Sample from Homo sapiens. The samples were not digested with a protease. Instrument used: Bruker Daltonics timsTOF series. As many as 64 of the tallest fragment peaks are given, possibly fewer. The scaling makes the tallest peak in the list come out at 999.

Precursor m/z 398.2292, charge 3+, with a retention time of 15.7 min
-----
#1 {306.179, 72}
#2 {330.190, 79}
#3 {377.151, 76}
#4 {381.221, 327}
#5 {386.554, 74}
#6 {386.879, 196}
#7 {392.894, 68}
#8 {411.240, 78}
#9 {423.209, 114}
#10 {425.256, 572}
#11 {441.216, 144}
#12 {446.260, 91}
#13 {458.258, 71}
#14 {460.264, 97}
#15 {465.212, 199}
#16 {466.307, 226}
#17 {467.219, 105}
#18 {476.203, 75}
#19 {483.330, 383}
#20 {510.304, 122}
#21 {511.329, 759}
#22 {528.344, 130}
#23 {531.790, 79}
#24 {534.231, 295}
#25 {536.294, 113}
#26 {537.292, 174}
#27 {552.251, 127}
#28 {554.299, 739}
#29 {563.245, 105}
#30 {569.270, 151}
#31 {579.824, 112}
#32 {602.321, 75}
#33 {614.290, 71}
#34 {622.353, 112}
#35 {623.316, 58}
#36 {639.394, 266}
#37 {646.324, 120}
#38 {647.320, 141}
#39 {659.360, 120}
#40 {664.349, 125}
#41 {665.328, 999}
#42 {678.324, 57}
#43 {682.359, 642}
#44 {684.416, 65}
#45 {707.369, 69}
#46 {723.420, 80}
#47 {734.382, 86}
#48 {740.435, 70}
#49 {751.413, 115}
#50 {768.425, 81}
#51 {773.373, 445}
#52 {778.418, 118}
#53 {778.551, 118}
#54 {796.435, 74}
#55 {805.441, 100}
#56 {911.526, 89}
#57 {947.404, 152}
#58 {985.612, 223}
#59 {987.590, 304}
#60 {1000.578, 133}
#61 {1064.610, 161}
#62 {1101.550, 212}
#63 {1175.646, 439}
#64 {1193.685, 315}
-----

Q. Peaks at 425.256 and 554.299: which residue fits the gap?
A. Delta = 129.043; match: glutamate (E) (residue mass 129.043).

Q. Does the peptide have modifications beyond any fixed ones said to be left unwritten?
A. None to report.

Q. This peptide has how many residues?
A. It has 9 residues.

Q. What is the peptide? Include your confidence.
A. QRLLQEHRL
Match confidence: 98%

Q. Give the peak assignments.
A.
425.256	y3
554.299	y4
682.359	y5
1064.610	y8
511.329	b4
639.394	b5
768.425	b6
536.294	y4-18
664.349	y5-18
665.328	y5-17
778.418	y6-17
381.221	b3-17
622.353	b5-17
751.413	b6-17
483.330	a4
740.435	a6
423.209	int(EHR)